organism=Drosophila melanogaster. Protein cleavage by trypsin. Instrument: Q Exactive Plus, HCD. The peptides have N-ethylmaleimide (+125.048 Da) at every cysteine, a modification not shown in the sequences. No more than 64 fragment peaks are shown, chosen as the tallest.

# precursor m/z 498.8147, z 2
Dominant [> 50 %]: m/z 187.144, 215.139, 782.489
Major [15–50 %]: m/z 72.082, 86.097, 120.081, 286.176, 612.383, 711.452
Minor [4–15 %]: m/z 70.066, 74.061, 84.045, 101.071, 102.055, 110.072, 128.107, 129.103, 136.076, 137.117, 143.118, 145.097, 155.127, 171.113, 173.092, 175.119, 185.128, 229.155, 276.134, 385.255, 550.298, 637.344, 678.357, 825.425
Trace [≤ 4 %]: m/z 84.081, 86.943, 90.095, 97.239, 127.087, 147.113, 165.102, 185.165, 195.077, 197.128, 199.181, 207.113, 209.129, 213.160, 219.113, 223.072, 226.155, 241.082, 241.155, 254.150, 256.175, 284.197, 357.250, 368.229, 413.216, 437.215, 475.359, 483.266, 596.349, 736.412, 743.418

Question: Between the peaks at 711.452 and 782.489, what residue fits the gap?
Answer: Peak-to-peak difference 71.037; matches alanine (A), residue mass 71.037.

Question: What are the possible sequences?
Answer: TLAVLNPLR
ID confidence: almost certain, 98%
Competing matches: none

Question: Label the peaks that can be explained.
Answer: [(70.07, "P immonium"), (72.08, "V immonium"), (74.06, "a1"), (86.10, "L/I immonium"), (143.12, "int. AV-CO"), (171.11, "int. AV"), (175.12, "y1"), (185.13, "int. LA"), (185.17, "int. VL-CO"), (187.14, "a2"), (197.13, "b2-H2O"), (213.16, "int. VL"), (215.14, "b2"), (284.20, "int. LAV"), (286.18, "b3"), (368.23, "y3-NH3"), (385.26, "y3"), (711.45, "y6"), (782.49, "y7")]
Likely co-fragmented peptide: TAFQLFDR/2 at m/z 499.26, with b2 173.09, y3 437.22, y4 550.30, y5 678.36, y6 825.43